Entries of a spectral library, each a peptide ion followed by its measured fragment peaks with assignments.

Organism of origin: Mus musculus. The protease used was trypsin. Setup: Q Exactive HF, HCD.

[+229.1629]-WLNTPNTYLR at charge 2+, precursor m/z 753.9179
136.076 = 23.8 [immonium Y] | 156.113 = 6.3 | 158.092 = 10.9 [y1-NH3] | 159.092 = 3.7 [immonium W] | 173.150 = 5.1 | 175.119 = 47.8 [y1] | 176.160 = 5.1 | 186.153 = 7.6 |
188.160 = 10.5 | 212.103 = 16.8 [internal PN] | 213.280 = 9.8 | 216.098 = 4.6 [internal NT] | 228.134 = 3.2 [internal LN] | 230.170 = 100.0 [whole tag] | 230.176 = 8.8 | 237.123 = 4.0 [internal TY-CO] |
249.160 = 5.5 | 265.118 = 3.5 [internal TY] | 269.124 = 3.1 | 271.176 = 8.9 [y2-NH3] | 285.156 = 4.2 | 288.203 = 5.5 [y2] | 295.140 = 13.0 [internal NTP-H2O] | 313.150 = 18.4 [internal NTP] |
388.254 = 20.3 [a1] | 416.249 = 34.2 [b1] | 430.209 = 3.0 | 431.192 = 4.2 | 434.239 = 2.9 [y3-NH3] | 448.219 = 4.5 | 451.266 = 5.9 [y3] | 458.203 = 4.9 |
476.214 = 6.9 [internal PNTY] | 501.339 = 3.8 [a2] | 529.334 = 17.7 [b2] | 552.314 = 5.8 [y4] | 589.297 = 2.7 [internal PNTYL] | 615.383 = 3.7 [a3] | 643.377 = 24.8 [b3] | 649.329 = 5.5 [y5-NH3] |
700.398 = 5.3 | 716.429 = 11.3 [a4] | 726.413 = 4.8 [b4-H2O] | 744.424 = 28.9 [b4] | 746.383 = 9.1 [y6-NH3] | 763.409 = 16.0 [y6] | 820.430 = 3.8 | 864.457 = 5.7 [y7] |
955.521 = 7.5 [b6] | 961.476 = 3.5 [y8-NH3] | 978.500 = 10.8 [y8] | 1028.572 = 2.8 [a7] | 1038.557 = 2.8 [b7-H2O] | 1047.556 = 3.6 | 1056.567 = 4.7 [b7] | 1091.584 = 13.4 [y9] |
1277.664 = 8.5 | 1304.675 = 3.3 | 1305.673 = 4.2 | 1331.677 = 4.6 | 1334.684 = 3.6 | 1348.699 = 12.6 | 1349.700 = 19.6 | 1352.708 = 13.6
How sure: 99%

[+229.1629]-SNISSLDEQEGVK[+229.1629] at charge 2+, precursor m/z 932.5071
136.076 = 3.9 | 155.081 = 3.4 | 173.150 = 7.3 | 178.053 = 5.7 | 188.160 = 6.8 | 189.958 = 3.9 | 190.463 = 4.0 | 191.598 = 3.6 |
201.680 = 3.5 | 211.549 = 3.6 | 213.474 = 90.5 | 228.211 = 3.6 | 230.170 = 100.0 [whole tag] | 230.176 = 5.8 | 230.582 = 3.7 | 232.932 = 3.7 |
248.181 = 29.8 | 289.207 = 6.0 [a1] | 299.520 = 4.0 | 301.422 = 20.1 | 301.432 = 14.2 | 303.122 = 3.7 | 317.202 = 20.2 [b1] | 333.494 = 3.4 |
374.843 = 3.5 | 376.275 = 48.9 [y1] | 403.250 = 6.5 [a2] | 431.244 = 49.3 [b2] | 432.229 = 4.8 | 475.343 = 7.1 [y2] | 477.373 = 4.2 | 490.318 = 5.0 |
516.334 = 22.7 [a3] | 532.365 = 31.3 [y3] | 544.330 = 14.4 [b3] | 546.118 = 3.7 | 567.063 = 3.7 | 589.747 = 3.8 | 631.361 = 15.8 [b4] | 661.409 = 7.4 [y4] |
690.399 = 5.2 [a5] | 695.117 = 3.9 | 718.393 = 17.8 [b5] | 764.768 = 3.6 | 766.211 = 3.4 | 785.254 = 3.7 | 831.478 = 4.1 [b6] | 900.496 = 4.4 [y6-H2O] |
918.511 = 12.4 [y6] | 946.503 = 24.5 [b7] | 1033.539 = 5.7 [y7] | 1039.778 = 4.4 | 1075.547 = 8.8 [b8] | 1203.609 = 4.7 [b9] | 1215.091 = 4.6 | 1320.680 = 6.6 [y10] |
1676.735 = 3.9 | 1723.292 = 3.7 | 1847.371 = 4.0 | 1870.128 = 4.1 | 1903.935 = 4.9
How sure: 99%

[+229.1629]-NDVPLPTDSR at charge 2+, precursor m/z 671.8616
157.108 = 1.4 [y1-H2O] | 158.092 = 7.7 [y1-NH3] | 171.113 = 2.5 [internal PT-CO] | 173.150 = 1.4 | 175.119 = 17.8 [y1] | 176.160 = 1.2 | 183.149 = 3.2 [internal PL-CO] | 186.153 = 2.0 |
188.160 = 2.9 | 199.108 = 3.1 [internal PT] | 202.119 = 1.8 | 203.103 = 1.6 | 211.144 = 3.0 [internal PL] | 214.202 = 4.2 | 227.114 = 2.6 | 230.170 = 17.2 [whole tag] |
230.176 = 2.0 | 232.141 = 1.4 | 244.140 = 4.3 [y2-H2O] | 245.124 = 9.2 [y2-NH3] | 247.197 = 1.2 | 248.181 = 3.9 | 262.151 = 100.0 [y2] | 296.124 = 4.4 [internal PTD-H2O] |
301.428 = 1.5 | 304.114 = 1.0 [internal TDS] | 314.134 = 10.0 [internal PTD] | 316.217 = 2.9 [a1] | 342.141 = 1.5 | 344.212 = 9.8 [b1] | 360.151 = 2.9 [y3-NH3] | 361.239 = 1.7 |
377.178 = 2.6 [y3] | 383.156 = 1.5 | 387.255 = 7.1 | 400.183 = 1.9 | 401.167 = 3.7 [internal PTDS] | 418.193 = 2.0 | 419.176 = 1.0 | 442.213 = 2.0 [b2-NH3] |
458.237 = 1.3 | 459.240 = 79.8 [b2] | 497.235 = 1.5 | 515.246 = 5.2 | 530.314 = 5.6 [a3] | 540.240 = 1.3 | 558.252 = 10.1 [y5-NH3] | 558.309 = 30.2 [b3] |
575.278 = 6.8 [y5] | 611.371 = 1.4 | 655.361 = 10.6 [b4] | 688.362 = 1.6 [y6] | 740.451 = 5.6 [a5] | 768.388 = 1.6 [y7-NH3] | 768.446 = 12.0 [b5] | 785.415 = 15.4 [y7] |
866.472 = 2.1 [y8-H2O] | 884.484 = 17.3 [y8] | 999.511 = 2.1 [y9] | 1081.572 = 1.9 [b8] | 1167.563 = 1.4 | 1184.590 = 3.0 | 1185.590 = 4.7 | 1188.601 = 2.9
How sure: 99%

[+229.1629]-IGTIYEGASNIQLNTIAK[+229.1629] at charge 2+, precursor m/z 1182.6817
136.076 = 3.8 [immonium Y] | 138.055 = 9.5 | 173.150 = 5.2 | 175.157 = 3.4 | 186.153 = 4.4 | 188.160 = 7.3 | 202.082 = 3.7 [internal SN] | 204.087 = 1.6 |
216.098 = 1.6 [internal NT] | 229.167 = 3.4 | 230.170 = 100.0 [whole tag] | 230.176 = 4.5 | 242.150 = 6.3 [internal IQ] | 248.181 = 1.6 | 293.113 = 1.8 [internal YE] | 301.427 = 15.5 |
311.171 = 3.0 | 313.243 = 1.3 | 315.166 = 3.3 [internal SNI] | 315.259 = 20.2 [a1] | 339.166 = 1.5 | 343.254 = 22.6 [b1] | 356.193 = 1.9 [internal NIQ] | 372.280 = 1.5 [a2] |
376.275 = 35.7 [y1] | 400.275 = 18.6 [b2] | 421.172 = 1.3 [internal YEGA] | 429.302 = 1.3 [y2-H2O] | 443.225 = 5.4 [internal SNIQ] | 447.313 = 34.9 [y2] | 457.297 = 9.5 | 473.328 = 12.2 [a3] |
482.773 = 1.3 | 483.313 = 5.4 [b3-H2O] | 490.319 = 1.6 | 501.323 = 39.0 [b3] | 542.387 = 1.3 [y3-H2O] | 560.397 = 10.2 [y3] | 568.401 = 1.6 | 570.381 = 4.7 |
586.413 = 9.2 [a4] | 596.397 = 4.2 [b4-H2O] | 614.408 = 24.6 [b4] | 661.445 = 9.0 [y4] | 686.393 = 1.4 | 728.391 = 4.7 | 749.477 = 5.7 [a5] | 775.487 = 10.7 [y5] |
777.470 = 13.8 [b5] | 878.518 = 4.7 [a6] | 888.573 = 7.0 [y6] | 906.514 = 15.0 [b6] | 963.535 = 13.8 [b7] | 999.606 = 1.8 [y7-NH3] | 1006.577 = 5.0 [a8] | 1016.628 = 4.6 [y7] |
1034.573 = 8.7 [b8] | 1121.602 = 4.3 [b9] | 1129.709 = 1.5 [y8] | 1207.650 = 1.4 [a10] | 1217.632 = 1.3 [b10-H2O] | 1235.647 = 15.3 [b10] | 1348.736 = 5.3 [b11] | 1476.789 = 3.5 [b12]
How sure: 99%